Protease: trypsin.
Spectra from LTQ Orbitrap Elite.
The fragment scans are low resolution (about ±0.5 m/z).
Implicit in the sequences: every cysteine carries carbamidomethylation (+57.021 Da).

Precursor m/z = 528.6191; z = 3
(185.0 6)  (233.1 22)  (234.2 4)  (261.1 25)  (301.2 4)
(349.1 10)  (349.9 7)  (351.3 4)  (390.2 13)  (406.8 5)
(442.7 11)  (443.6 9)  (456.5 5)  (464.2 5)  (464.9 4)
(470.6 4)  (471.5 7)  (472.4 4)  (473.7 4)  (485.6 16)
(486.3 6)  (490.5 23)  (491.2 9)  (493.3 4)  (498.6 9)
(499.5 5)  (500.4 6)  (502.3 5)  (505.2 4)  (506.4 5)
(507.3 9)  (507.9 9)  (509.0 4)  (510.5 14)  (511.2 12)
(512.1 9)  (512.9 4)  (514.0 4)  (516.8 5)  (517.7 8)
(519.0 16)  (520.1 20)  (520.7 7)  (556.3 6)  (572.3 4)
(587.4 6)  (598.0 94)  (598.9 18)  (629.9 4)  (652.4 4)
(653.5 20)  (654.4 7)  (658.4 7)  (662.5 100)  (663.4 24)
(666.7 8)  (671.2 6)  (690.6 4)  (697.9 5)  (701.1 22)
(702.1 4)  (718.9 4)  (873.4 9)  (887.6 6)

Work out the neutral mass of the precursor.
1582.835 Da, found by subtracting 1.00728 from the m/z and multiplying the difference by 3.

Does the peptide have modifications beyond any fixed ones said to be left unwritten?
The answer is no.

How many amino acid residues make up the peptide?
The peptide has 14 residues.

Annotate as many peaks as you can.
* 233.1 = a2+
* 261.1 = b2+
* 349.1 = y6++
* 390.2 = b3+
* 406.8 = y7++
* 520.7 = y9++
* 598.0 = y11++
* 662.5 = y12++
* 718.9 = y13++
* 887.6 = b8+

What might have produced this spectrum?
FLEPGEVDPKPISR (confidence 99%)

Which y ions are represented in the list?
y6, y7, y9, y11, y12 and y13.

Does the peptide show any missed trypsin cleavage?
None.

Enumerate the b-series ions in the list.
b2, b3 and b8.